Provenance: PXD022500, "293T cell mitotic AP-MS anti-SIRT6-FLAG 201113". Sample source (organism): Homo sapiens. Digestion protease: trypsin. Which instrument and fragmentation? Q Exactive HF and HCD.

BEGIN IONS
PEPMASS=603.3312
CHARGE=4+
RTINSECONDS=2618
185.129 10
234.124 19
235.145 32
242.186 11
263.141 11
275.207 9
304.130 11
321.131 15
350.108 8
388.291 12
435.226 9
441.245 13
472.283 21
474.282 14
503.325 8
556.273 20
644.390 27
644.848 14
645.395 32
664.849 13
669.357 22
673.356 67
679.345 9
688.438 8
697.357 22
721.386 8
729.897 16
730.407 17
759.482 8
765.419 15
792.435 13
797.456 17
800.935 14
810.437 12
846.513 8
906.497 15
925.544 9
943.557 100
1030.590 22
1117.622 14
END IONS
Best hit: YVASYLLAALGGNSSPSAK[+57.0215]DIKK 0.85 or something unlisted 0.15
Mods: carbamidomethylation on K19; Elemental formula: C108H176N28O34; Precursor error: +2.2 ppm; Intensity explained: 76%; Bonds covered: 16 of 22; Taxon: Homo sapiens; Order taken from the database: Y1-V2, A3-L6, G12-N13
Marked peaks:
m/z 943.557: y8
m/z 673.356: y13^2
m/z 235.145: a2
m/z 669.357: a6
m/z 697.357: b6
m/z 1030.590: y9
m/z 472.283: y8^2
m/z 556.273: int. PSAK[+57.0215]D
m/z 729.897: y14^2
m/z 765.419: y15^2
m/z 644.848: y12^2
m/z 1117.622: y10
m/z 800.935: y16^2
m/z 792.435: b7-H2O
m/z 441.245: int. PSAK[+57.0215]
m/z 664.849: y13-NH3^2
m/z 810.437: b7
m/z 388.291: y3
m/z 263.141: b2
m/z 242.186: int. IK
m/z 185.129: int. LA
m/z 275.207: y2
m/z 679.345: b6-H2O
m/z 435.226: int. ASYL
m/z 925.544: y8-H2O
m/z 688.438: y5
m/z 846.513: y7
m/z 721.386: y14-NH3^2
m/z 759.482: y6
m/z 503.325: y4